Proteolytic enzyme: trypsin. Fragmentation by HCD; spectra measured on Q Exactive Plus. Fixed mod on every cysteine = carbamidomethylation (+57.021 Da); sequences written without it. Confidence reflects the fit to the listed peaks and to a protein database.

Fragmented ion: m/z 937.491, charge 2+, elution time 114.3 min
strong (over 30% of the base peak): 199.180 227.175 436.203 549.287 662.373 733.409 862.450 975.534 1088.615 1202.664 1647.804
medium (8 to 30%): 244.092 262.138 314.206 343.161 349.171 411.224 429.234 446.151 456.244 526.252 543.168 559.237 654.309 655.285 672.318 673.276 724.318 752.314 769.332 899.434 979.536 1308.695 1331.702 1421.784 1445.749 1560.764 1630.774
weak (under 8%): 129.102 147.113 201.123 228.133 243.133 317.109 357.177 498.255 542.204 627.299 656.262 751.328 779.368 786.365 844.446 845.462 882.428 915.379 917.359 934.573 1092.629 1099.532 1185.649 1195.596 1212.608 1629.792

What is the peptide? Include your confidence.
LLSDNENLLEALLSSDK (prob. 0.99)

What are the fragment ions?
y1-H2O at 129.102; y1 at 147.113; a2 at 199.180; LS internal at 201.123; b2 at 227.175; NL internal at 228.133; LE internal at 243.133; NE internal at 244.092; y2 at 262.138; b3 at 314.206; SDN internal at 317.109; y3 at 349.171; ENL internal at 357.177; b4-H2O at 411.224; b4 at 429.234; y4 at 436.203; SDNE internal at 446.151; b5-NH3 at 526.252; y5 at 549.287; b6-H2O at 654.309; y6 at 662.373; b6 at 672.318; y7 at 733.409; b7-NH3 at 769.332; b7 at 786.365; y8-H2O at 844.446; y8 at 862.450; y9 at 975.534; y10 at 1088.615; y11 at 1202.664; b11 at 1212.608; y12 at 1331.702; y13 at 1445.749; y14 at 1560.764; y15-H2O at 1629.792; y15-NH3 at 1630.774; y15 at 1647.804

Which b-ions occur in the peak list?
b2, b3, b4, b6, b7 and b11.

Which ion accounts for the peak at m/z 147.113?
m/z 147.113: y1, the last residue (K), charge 1+.

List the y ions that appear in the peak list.
y1, y2, y3, y4, y5, y6, y7, y8, y9, y10, y11, y12, y13, y14 and y15.

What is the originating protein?
Ankyrin repeat protein 1 (GL50803_007268, A8B3N5, Giardia intestinalis), residues 660 to 676.